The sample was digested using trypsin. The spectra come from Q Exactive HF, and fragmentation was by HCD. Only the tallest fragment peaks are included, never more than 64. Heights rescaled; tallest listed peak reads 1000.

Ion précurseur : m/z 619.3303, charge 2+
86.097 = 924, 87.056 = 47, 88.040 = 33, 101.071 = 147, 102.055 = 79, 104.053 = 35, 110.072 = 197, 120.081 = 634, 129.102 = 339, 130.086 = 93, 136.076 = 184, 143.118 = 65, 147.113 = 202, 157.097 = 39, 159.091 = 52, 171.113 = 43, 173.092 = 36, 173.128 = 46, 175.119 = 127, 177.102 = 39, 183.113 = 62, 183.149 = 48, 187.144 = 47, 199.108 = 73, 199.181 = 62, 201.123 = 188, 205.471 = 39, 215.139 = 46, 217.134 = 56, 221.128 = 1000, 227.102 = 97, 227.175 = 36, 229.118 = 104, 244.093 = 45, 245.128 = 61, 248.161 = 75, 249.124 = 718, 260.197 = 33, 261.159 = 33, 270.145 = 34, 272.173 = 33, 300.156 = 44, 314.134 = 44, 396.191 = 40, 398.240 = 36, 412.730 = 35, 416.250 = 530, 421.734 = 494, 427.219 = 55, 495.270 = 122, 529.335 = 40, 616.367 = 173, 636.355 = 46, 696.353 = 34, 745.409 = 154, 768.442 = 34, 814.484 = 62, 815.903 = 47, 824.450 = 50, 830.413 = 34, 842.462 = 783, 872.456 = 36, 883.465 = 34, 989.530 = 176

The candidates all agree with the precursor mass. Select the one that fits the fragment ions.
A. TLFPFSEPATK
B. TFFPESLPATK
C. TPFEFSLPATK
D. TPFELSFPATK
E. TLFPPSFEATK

Candidate B.

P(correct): 99%
Interpreted peaks: y1 at 147.113, y2 at 248.161, y4 at 416.250, y5 at 529.335, y6 at 616.367, y7 at 745.409, y8 at 842.462, y8++ at 421.734, y9 at 989.530, y9++ at 495.270, b2 at 249.124, b3 at 396.191, y1-H2O at 129.102, y1-NH3 at 130.086, y4-H2O at 398.240, y8-H2O at 824.450, y8-H2O++ at 412.730, a2 at 221.128, int AT at 173.092, int SL-CO at 173.128, int SL-H2O at 183.113, int PE-CO at 199.108, int SL at 201.123, int FP-CO at 217.134, int PE at 227.102, int FP at 245.128, int PAT at 270.145, int PES at 314.134, int PESL at 427.219, immonium L/I at 86.097, immonium E at 102.055, immonium F at 120.081